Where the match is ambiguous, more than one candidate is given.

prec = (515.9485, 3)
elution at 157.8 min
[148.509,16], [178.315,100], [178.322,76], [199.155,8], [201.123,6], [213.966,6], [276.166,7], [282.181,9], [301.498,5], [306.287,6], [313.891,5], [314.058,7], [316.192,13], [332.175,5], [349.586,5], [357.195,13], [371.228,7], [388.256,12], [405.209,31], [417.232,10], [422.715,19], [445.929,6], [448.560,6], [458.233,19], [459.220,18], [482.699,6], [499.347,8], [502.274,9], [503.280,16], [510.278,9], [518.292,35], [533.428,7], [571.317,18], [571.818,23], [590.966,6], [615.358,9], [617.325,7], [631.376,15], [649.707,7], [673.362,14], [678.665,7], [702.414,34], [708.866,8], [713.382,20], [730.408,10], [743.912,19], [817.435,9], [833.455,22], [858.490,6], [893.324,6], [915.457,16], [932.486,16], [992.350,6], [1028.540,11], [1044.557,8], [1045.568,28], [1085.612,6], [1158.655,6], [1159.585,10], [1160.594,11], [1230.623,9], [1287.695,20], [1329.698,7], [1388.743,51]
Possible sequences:
1) LSVADNIMAILETR, probability 99%
Modifications: none | Chemical formula: C66H116N18O22S | Precursor mass error: +0.3 ppm | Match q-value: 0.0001 | Measured neutral mass: 1544.824 Da | Order not shown by the fragments: none
Marked peaks:
* 276.166 = y2+
* 405.209 = y3+
* 518.292 = y4+
* 631.376 = y5+
* 316.192 = y5++
* 702.414 = y6+
* 833.455 = y7+
* 417.232 = y7++
* 673.362 = y12++
* 502.274 = z4+
* 615.358 = z5+
* 817.435 = z7+
* 1044.557 = z9+
* 1159.585 = z10+
* 1230.623 = z11+
* 1329.698 = z12+
* 708.866 = z13++
* 201.123 = b2+
* 371.228 = b4+
* 713.382 = b7+
* 915.457 = b9+
* 1028.540 = b10+
* 388.256 = c4+
* 503.280 = c5+
* 617.325 = c6+
* 730.408 = c7+
* 932.486 = c9+
* 1045.568 = c10+
* 1158.655 = c11+
* 1287.695 = c12+
* 1388.743 = c13+
* 1160.594 = z10+H+
* 282.181 = b3-H2O+

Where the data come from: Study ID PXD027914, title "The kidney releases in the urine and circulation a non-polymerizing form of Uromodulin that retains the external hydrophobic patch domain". Sample conditions: organism: Homo sapiens; method: Orbitrap Fusion Lumos, trypsin digest, EThcD. Proteolysis was carried out with trypsin. For these spectra the fragmentation method was EThcD.